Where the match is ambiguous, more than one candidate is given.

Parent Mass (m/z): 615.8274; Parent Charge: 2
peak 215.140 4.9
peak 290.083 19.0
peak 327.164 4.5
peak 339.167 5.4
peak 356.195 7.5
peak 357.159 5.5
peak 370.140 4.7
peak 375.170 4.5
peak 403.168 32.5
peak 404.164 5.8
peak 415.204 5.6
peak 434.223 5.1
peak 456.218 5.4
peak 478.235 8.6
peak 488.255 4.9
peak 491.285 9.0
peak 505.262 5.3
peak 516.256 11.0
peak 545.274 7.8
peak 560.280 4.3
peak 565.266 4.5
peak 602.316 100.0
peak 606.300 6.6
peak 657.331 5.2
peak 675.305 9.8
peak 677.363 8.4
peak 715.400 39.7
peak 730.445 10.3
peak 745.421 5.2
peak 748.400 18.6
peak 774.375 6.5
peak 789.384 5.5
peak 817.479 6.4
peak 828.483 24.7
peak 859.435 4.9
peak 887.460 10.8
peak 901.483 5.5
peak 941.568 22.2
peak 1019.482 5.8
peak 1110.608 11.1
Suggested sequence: C(pam)DILIPAASEK
Estimated probability: 99%
Other contenders: nothing close
Chemical formula: C53H91N13O18S; Calculated monoisotopic mass: 1229.6326 Da; Explained intensity: 54%; Bonds covered: 6 of 10; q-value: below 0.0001; Measured neutral mass: 1229.640 Da
Fragment annotation:
peak 215.140 4.9 <none>
peak 290.083 19.0 <b2>
peak 327.164 4.5 <int. PAAS>
peak 339.167 5.4 <none>
peak 356.195 7.5 <none>
peak 357.159 5.5 <none>
peak 370.140 4.7 <none>
peak 375.170 4.5 <a3>
peak 403.168 32.5 <b3>
peak 404.164 5.8 <none>
peak 415.204 5.6 <none>
peak 434.223 5.1 <y4>
peak 456.218 5.4 <none>
peak 478.235 8.6 <none>
peak 488.255 4.9 <none>
peak 491.285 9.0 <none>
peak 505.262 5.3 <y5>
peak 516.256 11.0 <none>
peak 545.274 7.8 <none>
peak 560.280 4.3 <none>
peak 565.266 4.5 <none>
peak 602.316 100.0 <y6>
peak 606.300 6.6 <none>
peak 657.331 5.2 <none>
peak 675.305 9.8 <none>
peak 677.363 8.4 <none>
peak 715.400 39.7 <y7>
peak 730.445 10.3 <none>
peak 745.421 5.2 <none>
peak 748.400 18.6 <none>
peak 774.375 6.5 <none>
peak 789.384 5.5 <none>
peak 817.479 6.4 <none>
peak 828.483 24.7 <y8>
peak 859.435 4.9 <none>
peak 887.460 10.8 <none>
peak 901.483 5.5 <none>
peak 941.568 22.2 <y9>
peak 1019.482 5.8 <none>
peak 1110.608 11.1 <none>

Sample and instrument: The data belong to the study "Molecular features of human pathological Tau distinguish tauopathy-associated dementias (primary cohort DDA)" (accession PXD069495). The sample was obtained from Homo sapiens. The sample: material: cerebral cortex; clinical group: chronic traumatic encephalopathy; extract: sarkosyl-insoluble fraction. The sample was digested using trypsin. Data were collected on timsTOF Pro.